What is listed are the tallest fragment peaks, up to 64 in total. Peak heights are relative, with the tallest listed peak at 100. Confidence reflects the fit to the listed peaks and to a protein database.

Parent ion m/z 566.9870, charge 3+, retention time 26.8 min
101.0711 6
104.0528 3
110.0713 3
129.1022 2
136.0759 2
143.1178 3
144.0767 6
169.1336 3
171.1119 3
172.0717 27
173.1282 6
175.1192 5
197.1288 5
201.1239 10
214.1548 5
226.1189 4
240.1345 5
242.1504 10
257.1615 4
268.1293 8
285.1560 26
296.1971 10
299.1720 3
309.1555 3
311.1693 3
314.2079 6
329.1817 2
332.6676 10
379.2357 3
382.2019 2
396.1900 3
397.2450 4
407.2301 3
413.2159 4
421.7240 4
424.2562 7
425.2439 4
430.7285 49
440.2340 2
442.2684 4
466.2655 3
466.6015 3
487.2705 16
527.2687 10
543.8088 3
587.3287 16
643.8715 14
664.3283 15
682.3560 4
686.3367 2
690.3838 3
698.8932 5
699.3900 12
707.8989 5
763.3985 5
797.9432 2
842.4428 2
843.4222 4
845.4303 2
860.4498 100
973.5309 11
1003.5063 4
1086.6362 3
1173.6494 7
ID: NGLQLSIIPVHSQHR
Confidence in the match: almost certain
Competing matches: none in contention
Elemental formula: C74H123N25O21
Precursor error: +3.9 ppm
Explained intensity: 88%
Species: Cellulophaga lytica
Observed mass: 1697.939 Da
Order not fixed by the main ion series: N1-G2, Q13-H14
Annotation: immonium Q = 101.07, immonium H = 110.07, GL-CO internal = 143.12, a2 = 144.08, PV-CO internal = 169.13, GL internal = 171.11, b2 = 172.07, LS-CO internal = 173.13, y1 = 175.12, PV internal = 197.13, LS internal = 201.12, LQ-CO internal = 214.15, LQ internal = 242.15, a3 = 257.16, b3-NH3 = 268.13, b3 = 285.16, LSI-H2O internal = 296.20, GLQ internal = 299.17, QLS-H2O internal = 311.17, LSI internal = 314.21, QLS internal = 329.18, y5²⁺ = 332.67, y6²⁺ = 382.20, b4-NH3 = 396.19, b4 = 413.22, y7-H2O²⁺ = 421.72, y7²⁺ = 430.73, y3 = 440.23, LQLS internal = 442.27, y8²⁺ = 487.27, y4 = 527.27, y9²⁺ = 543.81, y10²⁺ = 587.33, y11²⁺ = 643.87, y5 = 664.33, PVHSQH internal = 686.34, y12-H2O²⁺ = 698.89, y12-NH3²⁺ = 699.39, y12²⁺ = 707.90, y6 = 763.40, y7-H2O = 842.44, y7-NH3 = 843.42, y7 = 860.45, y8 = 973.53, y10 = 1173.65

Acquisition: Organisms in this study: Cellulophaga lytica and Pseudosulfitobacter pseudonitzschiae. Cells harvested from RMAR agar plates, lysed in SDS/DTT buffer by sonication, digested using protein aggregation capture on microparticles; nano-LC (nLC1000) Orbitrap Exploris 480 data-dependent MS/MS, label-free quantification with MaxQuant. Sample details: material: cells from agar colonies; medium: RMAR agar (1.2% agar). Digestion: trypsin. Fragmentation: HCD; instrument: Orbitrap Exploris 480.